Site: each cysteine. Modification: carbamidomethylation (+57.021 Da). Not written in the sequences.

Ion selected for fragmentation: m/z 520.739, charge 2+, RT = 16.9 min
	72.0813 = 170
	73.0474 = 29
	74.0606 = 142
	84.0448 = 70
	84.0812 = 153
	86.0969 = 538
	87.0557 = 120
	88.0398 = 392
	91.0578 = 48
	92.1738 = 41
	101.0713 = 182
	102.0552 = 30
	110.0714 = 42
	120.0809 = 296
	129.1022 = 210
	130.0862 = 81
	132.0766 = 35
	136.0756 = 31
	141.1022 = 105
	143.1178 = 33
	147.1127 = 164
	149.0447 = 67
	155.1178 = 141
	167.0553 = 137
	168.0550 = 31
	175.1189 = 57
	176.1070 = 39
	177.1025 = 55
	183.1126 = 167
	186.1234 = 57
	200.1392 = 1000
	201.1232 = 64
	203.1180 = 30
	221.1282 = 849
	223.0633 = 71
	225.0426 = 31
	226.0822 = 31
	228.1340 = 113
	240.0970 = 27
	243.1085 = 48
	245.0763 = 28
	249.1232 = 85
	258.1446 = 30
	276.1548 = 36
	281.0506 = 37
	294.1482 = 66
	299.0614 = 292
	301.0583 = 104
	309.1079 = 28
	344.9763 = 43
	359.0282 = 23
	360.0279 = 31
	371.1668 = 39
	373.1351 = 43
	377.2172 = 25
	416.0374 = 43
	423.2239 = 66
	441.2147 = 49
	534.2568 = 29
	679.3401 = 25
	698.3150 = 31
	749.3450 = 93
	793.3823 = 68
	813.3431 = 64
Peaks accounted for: {"147.1127": "y1", "294.1482": "y2", "441.2147": "y3", "698.3150": "y5", "813.3431": "y6", "228.1340": "b2", "129.1022": "y1-H2O", "130.0862": "y1-NH3", "377.2172": "y3-CH4SO", "749.3450": "y6-CH4SO", "87.0557": "a1", "200.1392": "a2", "373.1351": "internal DEQ", "84.0448": "imm E-H2O", "84.0812": "imm K-NH3", "86.0969": "imm L/I", "88.0398": "imm D", "101.0713": "imm Q", "102.0552": "imm E", "120.0809": "imm F"}
Potential peptides:
#1 NIDEQFM[Oxidation]K | 0.99
Modified residues: oxidation on M7
Bond coverage: 5 of 7
From protein: Extracellular solute-binding protein (VSAL_I1534, B6ELB6)
Location: 241-248
Neutral mass: 1039.463 Da

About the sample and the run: The sample comes from Aliivibrio salmonicida LFI1238. The sample: strain: LFI1238; medium: minimal medium with 1% beta-chitin as sole carbon source; time: mid-exponential phase. Protease used: trypsin. MS/MS on Q Exactive, fragmentation by HCD.